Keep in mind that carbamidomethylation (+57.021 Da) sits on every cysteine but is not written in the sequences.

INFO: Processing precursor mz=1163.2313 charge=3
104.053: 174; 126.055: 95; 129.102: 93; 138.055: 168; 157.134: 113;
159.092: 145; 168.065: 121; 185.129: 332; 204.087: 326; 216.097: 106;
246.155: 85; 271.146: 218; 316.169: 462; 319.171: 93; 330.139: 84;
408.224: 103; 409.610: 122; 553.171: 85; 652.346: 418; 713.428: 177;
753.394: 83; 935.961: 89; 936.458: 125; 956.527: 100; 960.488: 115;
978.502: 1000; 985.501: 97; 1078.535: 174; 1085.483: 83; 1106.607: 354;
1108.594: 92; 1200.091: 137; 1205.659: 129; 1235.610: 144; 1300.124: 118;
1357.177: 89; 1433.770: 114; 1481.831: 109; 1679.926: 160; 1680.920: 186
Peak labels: 408.224 = y4, 652.346 = y6, 753.394 = y7, 978.502 = y9, 1106.607 = y10, 1205.659 = y11, 1433.770 = y13, 935.961 = y16^2+, 985.501 = y17^2+, 1078.535 = y18^2+, 1200.091 = y21^2+, 1235.610 = y22^2+, 1300.124 = y23^2+, 185.129 = b2, 316.169 = b3, 129.102 = y1-H2O, 960.488 = y9-H2O, 157.134 = a2, 216.097 = SQ internal, 330.139 = SQN internal, 553.171 = NCYD internal, 104.053 = imm M, 159.092 = imm W, 936.458 = y16^2+ isotope
Rank 1: ALMMSQNLEAGSVWVNCYDIVKPQTPFGGFK - 99%
PTMs: only the fixed ones
Matched intensity: 68%
Source protein: Omega-crystallin (DPMN_137936, A0A9D4G6D6)
Measured neutral mass: 3486.672 Da

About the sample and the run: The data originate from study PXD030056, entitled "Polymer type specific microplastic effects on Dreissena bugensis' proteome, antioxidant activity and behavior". The sample under study is from Dreissena rostriformis bugensis. The sample: material: digestive gland. Protease used: trypsin. Mass spectrometer used: Q Exactive HF-X.